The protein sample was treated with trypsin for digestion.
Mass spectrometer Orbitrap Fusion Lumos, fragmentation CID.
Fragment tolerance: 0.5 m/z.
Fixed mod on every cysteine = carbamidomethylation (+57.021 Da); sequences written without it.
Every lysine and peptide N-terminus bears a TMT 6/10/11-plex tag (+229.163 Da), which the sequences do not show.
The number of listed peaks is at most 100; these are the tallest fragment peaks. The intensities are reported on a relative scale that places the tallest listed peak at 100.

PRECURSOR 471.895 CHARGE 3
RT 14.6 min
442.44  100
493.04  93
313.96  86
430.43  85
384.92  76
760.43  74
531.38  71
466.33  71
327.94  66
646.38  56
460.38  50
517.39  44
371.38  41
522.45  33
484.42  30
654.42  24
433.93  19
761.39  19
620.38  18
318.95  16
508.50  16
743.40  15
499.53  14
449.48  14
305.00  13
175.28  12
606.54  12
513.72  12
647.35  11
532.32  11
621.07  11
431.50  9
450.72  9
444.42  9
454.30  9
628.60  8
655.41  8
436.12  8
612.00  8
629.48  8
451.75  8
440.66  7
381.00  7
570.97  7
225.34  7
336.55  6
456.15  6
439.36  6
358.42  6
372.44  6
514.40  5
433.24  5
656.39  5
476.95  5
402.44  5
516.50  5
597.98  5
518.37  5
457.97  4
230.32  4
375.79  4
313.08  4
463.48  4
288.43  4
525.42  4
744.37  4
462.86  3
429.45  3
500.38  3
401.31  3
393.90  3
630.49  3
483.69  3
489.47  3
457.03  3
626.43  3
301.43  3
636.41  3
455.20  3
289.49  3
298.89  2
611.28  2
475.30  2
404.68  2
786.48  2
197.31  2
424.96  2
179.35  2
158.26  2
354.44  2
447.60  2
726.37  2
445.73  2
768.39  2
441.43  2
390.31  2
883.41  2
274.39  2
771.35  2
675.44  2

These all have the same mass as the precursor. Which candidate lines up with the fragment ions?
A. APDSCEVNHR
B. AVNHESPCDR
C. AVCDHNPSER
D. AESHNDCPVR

D fits best.

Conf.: 99%
Peak assignments: 175.28 [y1] | 301.43 [b1] | 327.94 [b4 2+] | 371.38 [y3] | 372.44 [y3 13C] | 384.92 [b5 2+] | 402.44 [a2] | 430.43 [b2] | 431.50 [b2 13C] | 442.44 [b6 2+] | 449.48 [y7 2+] | 466.33 [p-H2O 3+] | 489.47 [a3] | 493.04 [y8 2+] | 517.39 [b3] | 518.37 [b3 13C] | 522.45 [b7 2+] | 531.38 [y4] | 532.32 [y4 13C] | 570.97 [b8 2+] | 620.38 [b9 2+] | 636.41 [b4-H2O] | 646.38 [y5] | 647.35 [y5 13C] | 654.42 [b4] | 655.41 [b4 13C] | 743.40 [y6-NH3] | 744.37 [y6-NH3 13C] | 760.43 [y6] | 761.39 [y6 13C]